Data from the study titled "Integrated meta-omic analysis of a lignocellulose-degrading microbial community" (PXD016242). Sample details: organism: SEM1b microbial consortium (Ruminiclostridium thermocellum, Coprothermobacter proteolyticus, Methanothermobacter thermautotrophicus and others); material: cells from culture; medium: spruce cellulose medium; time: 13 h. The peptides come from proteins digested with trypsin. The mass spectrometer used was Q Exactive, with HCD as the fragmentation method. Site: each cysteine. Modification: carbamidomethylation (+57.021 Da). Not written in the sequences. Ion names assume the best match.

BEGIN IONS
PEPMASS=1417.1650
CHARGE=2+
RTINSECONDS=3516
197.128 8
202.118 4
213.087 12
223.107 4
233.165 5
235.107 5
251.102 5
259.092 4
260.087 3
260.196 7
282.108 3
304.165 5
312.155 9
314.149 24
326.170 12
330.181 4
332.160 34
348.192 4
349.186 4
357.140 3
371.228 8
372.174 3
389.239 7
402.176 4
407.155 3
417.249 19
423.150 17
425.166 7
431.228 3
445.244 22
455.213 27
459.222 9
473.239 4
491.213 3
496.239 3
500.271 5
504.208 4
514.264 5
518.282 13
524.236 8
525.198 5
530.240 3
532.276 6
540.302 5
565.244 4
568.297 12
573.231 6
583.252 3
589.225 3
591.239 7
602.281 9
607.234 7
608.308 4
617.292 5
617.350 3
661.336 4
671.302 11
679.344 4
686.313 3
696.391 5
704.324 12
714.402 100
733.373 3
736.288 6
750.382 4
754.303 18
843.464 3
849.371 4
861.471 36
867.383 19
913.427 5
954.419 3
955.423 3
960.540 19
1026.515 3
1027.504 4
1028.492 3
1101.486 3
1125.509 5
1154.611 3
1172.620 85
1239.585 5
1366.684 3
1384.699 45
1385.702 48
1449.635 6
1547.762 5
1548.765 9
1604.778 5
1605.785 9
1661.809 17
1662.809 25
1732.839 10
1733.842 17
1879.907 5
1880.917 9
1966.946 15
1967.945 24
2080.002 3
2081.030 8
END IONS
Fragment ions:
- 197.13: int. PV
- 213.09: int. DP
- 223.11: a2+
- 235.11: int. SF
- 251.10: b2+
- 259.09: int. EE
- 260.09: int. SGD
- 260.20: y2+
- 312.16: int. PDV
- 314.15: int. PSF-H2O
- 326.17: int. PVE
- 330.18: int. SFI-H2O
- 332.16: int. PSF
- 348.19: int. SFI
- 357.14: int. SGDP
- 371.23: y3-H2O+
- 372.17: int. EEL
- 389.24: y3+
- 423.15: b4+
- 425.17: int. PDPD
- 445.24: int. PSFI
- 455.21: int. PVEE
- 459.22: int. PDVF
- 473.24: int. FPVE
- 500.27: y4-H2O+
- 518.28: y4+
- 524.24: int. PDPDV
- 532.28: int. PSFIS
- 568.30: int. PVEEL
- 589.23: b6-H2O+
- 607.23: b6+
- 617.35: y5+
- 671.30: int. PDPDVF
- 679.34: int. PSFISF
- 696.39: y6-H2O+
- 714.40: y6+
- 736.29: b7-H2O+
- 754.30: b7+
- 843.46: y7-H2O+
- 849.37: b8-H2O+
- 861.47: y7+
- 867.38: b8+
- 954.42: b9+
- 955.42: b9+ 13C
- 960.54: y8+
- 1101.49: b10+
- 1154.61: y10-H2O+
- 1172.62: y10+
- 1366.68: y12-H2O+
- 1384.70: y12+
- 1385.70: y12+ 13C
- 1449.64: b14+
- 1547.76: y13+
- 1604.78: y14+
- 1605.79: y14+ 13C
- 1661.81: y15+
- 1662.81: y15+ 13C
- 1732.84: y16+
- 1733.84: y16+ 13C
- 1879.91: y17+
- 1880.92: y17+ 13C
- 1966.95: y18+
- 1967.95: y18+ 13C
Proposed peptide: YSGDPSFISFAGGYPDPDVFPVEELK
Confidence: almost certain, 99%
Modified residues: none
Molecular formula: C133H185N27O42
Monoisotopic mass: 2832.3170 Da
Precursor mass error: -0.6 ppm
Intensity explained: 82%
Cleavages seen: 19 of 25
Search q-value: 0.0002
Protein's organism: Coprothermobacter proteolyticus
Observed mass: 2832.315 Da
Order not shown by the fragments: Y1-S2, G3-D4, P5-S6, P15-D16, P17-D18, L25-K26